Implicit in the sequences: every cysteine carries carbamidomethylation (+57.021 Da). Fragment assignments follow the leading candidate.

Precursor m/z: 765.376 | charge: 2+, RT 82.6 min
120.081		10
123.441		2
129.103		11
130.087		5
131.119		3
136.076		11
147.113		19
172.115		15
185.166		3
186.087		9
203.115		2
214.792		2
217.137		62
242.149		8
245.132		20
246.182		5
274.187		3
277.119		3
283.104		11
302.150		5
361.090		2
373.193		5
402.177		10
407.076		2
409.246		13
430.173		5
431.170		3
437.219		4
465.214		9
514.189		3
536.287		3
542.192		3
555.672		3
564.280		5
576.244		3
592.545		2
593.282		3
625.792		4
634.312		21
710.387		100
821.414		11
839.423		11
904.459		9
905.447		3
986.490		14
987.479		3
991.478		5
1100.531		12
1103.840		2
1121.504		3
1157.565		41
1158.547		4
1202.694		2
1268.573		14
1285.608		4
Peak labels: immonium F at 120.081, y1-H2O at 129.103, y1-NH3 at 130.087, immonium Y at 136.076, y1 at 147.113, int(QG) at 186.087, a2 at 217.137, int(LQ) at 242.149, b2 at 245.132, y2 at 246.182, int(FE) at 277.119, int(PGF) at 302.150, b3 at 373.193, y3 at 409.246, int(PGFY) at 465.214, int(PGFYV) at 564.280, y11-H2O++ at 634.312, y6 at 710.387, y7-H2O at 821.414, y7 at 839.423, y8 at 986.490, y9 at 1100.531, b10 at 1121.504, y10 at 1157.565, y11-NH3 at 1268.573, y11 at 1285.608
Ranking:
1) MLQGNFEPGFYVK	99%
Calculated mass: 1528.7384 Da | Explained intensity: 79% | Bonds covered: 9 of 12 | Species: Bacillus subtilis

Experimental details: The study covers Escherichia coli and Bacillus subtilis subsp. subtilis 6051-HGW. The sample: strain: ATCC 6051; material: cells; medium: Bacillus minimal medium with glucose; treatment: glucose-2-13C labeling; dose: 0% 13C2 glucose (natural abundance). Digest: trypsin. Instrument: Q Exactive Plus, HCD.